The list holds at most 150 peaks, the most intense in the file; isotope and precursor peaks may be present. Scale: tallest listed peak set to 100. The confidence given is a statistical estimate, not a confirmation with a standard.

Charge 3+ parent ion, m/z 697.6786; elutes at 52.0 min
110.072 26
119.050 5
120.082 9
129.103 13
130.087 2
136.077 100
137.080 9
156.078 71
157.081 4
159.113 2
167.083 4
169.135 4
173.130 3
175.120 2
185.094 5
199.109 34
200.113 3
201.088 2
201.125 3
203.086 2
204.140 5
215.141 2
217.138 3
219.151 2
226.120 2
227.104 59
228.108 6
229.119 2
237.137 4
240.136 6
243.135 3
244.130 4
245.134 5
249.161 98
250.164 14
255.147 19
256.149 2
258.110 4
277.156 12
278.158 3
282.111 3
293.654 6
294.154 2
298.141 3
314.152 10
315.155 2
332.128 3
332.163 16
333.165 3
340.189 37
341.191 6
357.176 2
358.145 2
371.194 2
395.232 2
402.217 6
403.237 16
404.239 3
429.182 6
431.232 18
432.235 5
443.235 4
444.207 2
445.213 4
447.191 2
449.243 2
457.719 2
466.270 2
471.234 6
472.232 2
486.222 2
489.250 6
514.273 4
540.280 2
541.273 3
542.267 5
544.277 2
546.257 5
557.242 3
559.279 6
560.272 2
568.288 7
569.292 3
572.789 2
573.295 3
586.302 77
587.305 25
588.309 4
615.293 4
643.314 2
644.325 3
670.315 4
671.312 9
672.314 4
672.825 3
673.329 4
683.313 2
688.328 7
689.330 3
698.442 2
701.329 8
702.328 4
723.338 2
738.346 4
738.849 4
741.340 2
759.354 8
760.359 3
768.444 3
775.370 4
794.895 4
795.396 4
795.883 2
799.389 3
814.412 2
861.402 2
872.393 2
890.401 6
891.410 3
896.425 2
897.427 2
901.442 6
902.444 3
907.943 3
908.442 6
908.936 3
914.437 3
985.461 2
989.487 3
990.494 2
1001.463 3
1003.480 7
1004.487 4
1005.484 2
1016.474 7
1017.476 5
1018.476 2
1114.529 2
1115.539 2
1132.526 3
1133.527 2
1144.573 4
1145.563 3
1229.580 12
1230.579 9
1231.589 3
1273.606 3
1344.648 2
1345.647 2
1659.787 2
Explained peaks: 110.072 imm H, 120.082 imm F, 136.077 imm Y, 137.080 imm Y+i, 156.078 y1, 157.081 y1+i, 167.083 int(PS-H2O), 173.130 int(SL-CO), 185.094 int(PS), 199.109 int(PE-CO), 200.113 int(PE-CO)+i, 201.088 int(AE), 201.125 int(SL), 203.086 int(MA), 215.141 int(EL-CO), 217.138 int(LM-CO), 227.104 int(PE), 228.108 int(PE)+i, 229.119 int(LD), 237.137 y2-H2O, 243.135 int(EL), 244.130 int(KD), 245.134 int(LM), 249.161 a2, 250.164 a2+i, 255.147 y2, 256.149 y2+i, 277.156 b2, 278.158 b2+i, 293.654 y5^2, 294.154 y5^2+i, 314.152 int(PSF-H2O), 315.155 int(PSF-H2O)+i, 332.128 int(MAE), 332.163 int(PSF), 333.165 int(PSF)+i, 340.189 int(LPE), 341.191 int(LPE)+i, 402.217 y3, 431.232 int(PSFV), 432.235 int(PSFV)+i, 445.213 int(ELMA), 447.191 int(DPSF), 471.234 y4-H2O, 472.232 y4-H2O+i, 489.250 y4, 542.267 int(PELMA), 568.288 y5-H2O, 569.292 y5-H2O+i, 572.789 y10^2, 586.302 y5, 587.305 y5+i, 588.309 y5+2i, 671.312 int(PELMAE), 672.314 int(PELMAE)+i, 672.825 y12^2, 673.329 y12^2+i, 683.313 y6-H2O, 701.329 y6, 702.328 y6+i, 738.346 y13^2, 738.849 y13^2+i, 794.895 y14^2, 795.396 y14^2+i, 814.412 y7, 901.442 y8, 902.444 y8+i, 907.943 y16^2, 908.442 y16^2+i, 1016.474 y9, 1017.476 y9+i, 1018.476 y9+2i, 1144.573 y10, 1273.606 y11, 1344.648 y12, 1345.647 y12+i
Suggested sequence: YLPELMAEKDSLDPSFVH
Match confidence: 0.99
Modifications: none
Formula: C95H143N21O30S
Monoisotopic mass: 2090.0030 Da
Error: +5.2 ppm
Share of listed intensity explained: 77%
Backbone bonds with an ion: 15 of 17
Taxon: Homo sapiens
Neutral mass: 2090.014 Da
Residues whose order the peaks leave open: Y1-L2, P3-E4

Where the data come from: This sample is of Homo sapiens origin. For these spectra the fragmentation method was HCD.